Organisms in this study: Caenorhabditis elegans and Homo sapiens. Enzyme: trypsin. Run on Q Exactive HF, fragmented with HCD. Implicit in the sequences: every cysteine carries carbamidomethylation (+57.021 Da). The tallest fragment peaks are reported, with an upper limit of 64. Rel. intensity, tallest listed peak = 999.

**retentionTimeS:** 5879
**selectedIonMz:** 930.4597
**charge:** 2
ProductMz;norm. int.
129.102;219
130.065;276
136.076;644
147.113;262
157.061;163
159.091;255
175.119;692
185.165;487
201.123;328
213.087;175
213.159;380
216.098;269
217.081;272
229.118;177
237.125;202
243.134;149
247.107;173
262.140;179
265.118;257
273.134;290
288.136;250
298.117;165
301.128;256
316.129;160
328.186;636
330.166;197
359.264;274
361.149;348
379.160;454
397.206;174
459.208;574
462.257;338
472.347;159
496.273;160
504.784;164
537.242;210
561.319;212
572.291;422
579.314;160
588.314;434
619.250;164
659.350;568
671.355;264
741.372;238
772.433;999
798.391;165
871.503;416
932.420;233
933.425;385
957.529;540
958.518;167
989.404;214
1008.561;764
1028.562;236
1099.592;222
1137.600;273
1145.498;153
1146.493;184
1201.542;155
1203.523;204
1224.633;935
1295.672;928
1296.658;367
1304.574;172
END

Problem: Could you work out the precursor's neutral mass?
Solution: Evaluating 2 × (m/z − 1.00728) gives 1858.905 Da.

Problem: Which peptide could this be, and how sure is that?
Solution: YTNWASEHVLAGNLER - near certain, 99%

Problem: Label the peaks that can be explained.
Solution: 136.076: imm Y, 159.091: imm W, 175.119: y1, 185.165: internal-VL-CO, 213.159: internal-VL, 216.098: internal-TN, 217.081: internal-SE, 237.125: a2, 243.134: internal-LE, 247.107: b2-H2O, 265.118: b2, 273.134: internal-NW-CO, 301.128: internal-NW, 361.149: b3-H2O, 379.160: b3, 496.273: y9-NH3++, 504.784: y9++, 588.314: y5, 619.250: b5-NH3, 659.350: y6, 741.372: y13++, 772.433: y7, 798.391: y14++, 871.503: y8, 989.404: b8, 1008.561: y9, 1137.600: y10, 1224.633: y11, 1295.672: y12

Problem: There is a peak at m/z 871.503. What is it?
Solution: The signal at m/z 871.503 is annotated y8: the last 8 residues (VLAGNLER), charge 1+.